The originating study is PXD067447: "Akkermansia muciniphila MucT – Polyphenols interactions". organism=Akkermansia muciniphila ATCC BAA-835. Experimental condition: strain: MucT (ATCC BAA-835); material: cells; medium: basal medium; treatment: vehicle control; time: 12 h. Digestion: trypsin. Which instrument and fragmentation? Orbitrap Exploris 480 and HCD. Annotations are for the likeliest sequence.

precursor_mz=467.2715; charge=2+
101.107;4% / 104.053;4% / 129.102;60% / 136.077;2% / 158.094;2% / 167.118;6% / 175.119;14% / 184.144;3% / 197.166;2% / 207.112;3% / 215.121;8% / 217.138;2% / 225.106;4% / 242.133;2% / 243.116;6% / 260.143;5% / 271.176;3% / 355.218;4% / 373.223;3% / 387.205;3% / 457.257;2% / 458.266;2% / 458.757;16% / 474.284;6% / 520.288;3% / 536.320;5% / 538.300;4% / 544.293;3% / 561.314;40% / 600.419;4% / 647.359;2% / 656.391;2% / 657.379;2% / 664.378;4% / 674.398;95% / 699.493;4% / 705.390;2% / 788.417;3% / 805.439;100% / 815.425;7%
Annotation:
- 175.119: y1
- 474.284: y3
- 561.314: y4
- 674.398: y5
- 805.439: y6
- 260.143: b2
- 373.223: b3
- 158.094: y1-NH3
- 271.176: y2-NH3
- 457.257: y3-NH3
- 544.293: y4-NH3
- 656.391: y5-H2O
- 788.417: y6-NH3
- 242.133: b2-H2O
- 243.116: b2-NH3
- 355.218: b3-H2O
- 101.107: a1
- 458.266: precursor-H2O^2
- 458.757: precursor-NH3^2
- 387.205: ISW internal
- 104.053: M immonium
Sequences that fit:
1. KMISWLR | almost certain
Theoretical neutral mass: 932.5266 Da; Explained intensity: 72%; Cleavages seen: 5 of 6; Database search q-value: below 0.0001; Residues whose order the peaks leave open: W5-L6